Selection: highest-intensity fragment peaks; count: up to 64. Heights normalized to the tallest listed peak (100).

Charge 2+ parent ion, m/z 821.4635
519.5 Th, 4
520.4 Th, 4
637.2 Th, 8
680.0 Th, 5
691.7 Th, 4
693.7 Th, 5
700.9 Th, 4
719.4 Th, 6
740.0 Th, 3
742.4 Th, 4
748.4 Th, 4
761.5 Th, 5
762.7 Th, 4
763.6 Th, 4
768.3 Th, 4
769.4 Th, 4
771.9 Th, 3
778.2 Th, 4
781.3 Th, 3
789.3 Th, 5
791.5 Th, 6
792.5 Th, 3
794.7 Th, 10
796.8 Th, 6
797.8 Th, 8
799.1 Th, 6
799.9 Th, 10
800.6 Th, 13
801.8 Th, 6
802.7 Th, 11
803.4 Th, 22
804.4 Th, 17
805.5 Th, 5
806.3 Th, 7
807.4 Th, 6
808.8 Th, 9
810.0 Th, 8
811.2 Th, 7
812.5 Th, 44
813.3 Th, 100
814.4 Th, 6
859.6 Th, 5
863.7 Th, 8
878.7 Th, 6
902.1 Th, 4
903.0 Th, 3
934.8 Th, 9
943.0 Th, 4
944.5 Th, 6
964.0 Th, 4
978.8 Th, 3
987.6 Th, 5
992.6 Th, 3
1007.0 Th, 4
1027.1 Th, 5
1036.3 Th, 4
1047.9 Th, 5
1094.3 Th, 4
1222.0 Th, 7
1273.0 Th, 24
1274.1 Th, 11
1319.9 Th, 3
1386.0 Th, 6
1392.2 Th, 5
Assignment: QKLPQLAGSSIDAVSK
How sure: almost certain, 99%
Mass error: +1.7 ppm
Explained intensity: 26%
Measured neutral mass: 1640.912 Da
Fragment assignments: 519.5 = y5, 637.2 = y13^2, 691.7 = b6-17, 808.8 = a8, 812.5 = precursor-18^2, 863.7 = y9, 934.8 = y10, 1047.9 = y11, 1222.0 = b12-17, 1273.0 = y13, 1274.1 = y13 13C, 1386.0 = y14

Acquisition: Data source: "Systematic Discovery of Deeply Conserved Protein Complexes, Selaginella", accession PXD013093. The sample analysed here came from Selaginella moellendorffii. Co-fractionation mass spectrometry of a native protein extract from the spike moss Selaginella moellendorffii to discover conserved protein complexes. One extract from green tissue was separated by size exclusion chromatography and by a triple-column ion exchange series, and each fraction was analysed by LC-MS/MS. Recorded for this sample: run type: fraction series; material: green tissue; extract: native protein extract, size exclusion chromatography; fraction: SEC fraction 23. The proteins underwent trypsin digestion. Measurements were performed with Orbitrap Fusion Lumos as the instrument. Expect fragment mass errors of up to 0.5 m/z.